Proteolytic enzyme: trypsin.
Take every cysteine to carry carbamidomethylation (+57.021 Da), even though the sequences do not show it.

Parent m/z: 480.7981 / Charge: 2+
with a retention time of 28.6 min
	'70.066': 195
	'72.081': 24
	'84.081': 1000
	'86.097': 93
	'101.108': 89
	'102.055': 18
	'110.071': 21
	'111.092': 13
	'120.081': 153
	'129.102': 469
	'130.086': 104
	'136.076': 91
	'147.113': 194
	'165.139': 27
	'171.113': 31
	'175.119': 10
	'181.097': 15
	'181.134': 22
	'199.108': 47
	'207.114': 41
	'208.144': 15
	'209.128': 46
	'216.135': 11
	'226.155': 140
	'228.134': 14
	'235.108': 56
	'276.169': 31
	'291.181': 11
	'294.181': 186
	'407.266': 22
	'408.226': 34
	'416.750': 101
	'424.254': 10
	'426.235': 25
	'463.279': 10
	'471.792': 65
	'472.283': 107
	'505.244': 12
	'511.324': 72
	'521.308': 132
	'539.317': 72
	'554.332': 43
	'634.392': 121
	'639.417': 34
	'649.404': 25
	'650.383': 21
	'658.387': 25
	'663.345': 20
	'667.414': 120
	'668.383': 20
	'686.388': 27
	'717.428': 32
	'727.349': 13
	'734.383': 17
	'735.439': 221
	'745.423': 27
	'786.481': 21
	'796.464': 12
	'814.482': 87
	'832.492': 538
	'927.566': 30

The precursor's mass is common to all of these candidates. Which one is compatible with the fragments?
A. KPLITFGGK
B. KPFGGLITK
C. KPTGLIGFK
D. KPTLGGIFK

D, i.e. KPTLGGIFK. Tally of matched b and y ions: 7 for A, 6 for B, 9 for C and 12 for D.

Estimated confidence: almost certain
Marked peaks: imm. P (70.066), imm. K-NH3 (84.081), imm. L/I (86.097), a1 (101.108), imm. F (120.081), y1-H2O (129.102), y1-NH3 (130.086), y1 (147.113), internal LG (171.113), internal PT-H2O (181.097), internal PT (199.108), b2-H2O (208.144), b2-NH3 (209.128), b2 (226.155), internal LGG (228.134), y2-H2O (276.169), y2 (294.181), y3 (407.266), y8++ (416.750), internal PTLGG (426.235), p-H2O++ (471.792), p-NH3++ (472.283), y5 (521.308), internal PTLGGI (539.317), b6 (554.332), y6 (634.392), a7 (639.417), b7-H2O (649.404), b7-NH3 (650.383), b7 (667.414), y7-H2O (717.428), y7 (735.439), b8-H2O (796.464), b8 (814.482), y8 (832.492)